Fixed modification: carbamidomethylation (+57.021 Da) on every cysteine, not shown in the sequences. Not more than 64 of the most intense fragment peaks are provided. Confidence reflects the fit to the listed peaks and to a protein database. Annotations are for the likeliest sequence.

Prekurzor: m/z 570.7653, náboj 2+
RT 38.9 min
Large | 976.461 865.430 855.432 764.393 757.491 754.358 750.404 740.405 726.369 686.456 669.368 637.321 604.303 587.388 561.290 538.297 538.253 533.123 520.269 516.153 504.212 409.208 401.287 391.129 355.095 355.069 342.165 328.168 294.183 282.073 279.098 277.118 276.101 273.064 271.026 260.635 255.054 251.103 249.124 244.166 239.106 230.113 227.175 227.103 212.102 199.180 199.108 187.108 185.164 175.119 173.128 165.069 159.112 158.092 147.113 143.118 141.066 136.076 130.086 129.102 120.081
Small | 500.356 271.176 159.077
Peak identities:
147.113	y1
294.183	y2
409.208	y3
538.253	y4
637.321	y5
750.404	y6
865.430	y7
276.101	b2
391.129	b3
504.212	b4
129.102	y1-H2O
130.086	y1-NH3
976.461	y8-NH3
212.102	b2-CH4SO
120.081	F immonium
Match: M(ox)QDLVEDFK [confident]
Theoretical neutral mass: 1139.5169 Da
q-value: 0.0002
Peptide ends: one end was not made by the enzyme
Residues whose order the peaks leave open: M1-Q2

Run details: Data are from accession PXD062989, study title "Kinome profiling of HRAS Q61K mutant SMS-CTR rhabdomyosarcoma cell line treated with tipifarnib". Organism: Homo sapiens. Sample conditions: strain: SMS-CTR; material: rhabdomyosarcoma cell line; genotype: HRAS Q61K mutant; extract: multiplexed kinase inhibitor bead enrichment. The proteins were cleaved with trypsin. Fragmentation was carried out by HCD, with Q Exactive HF as the instrument.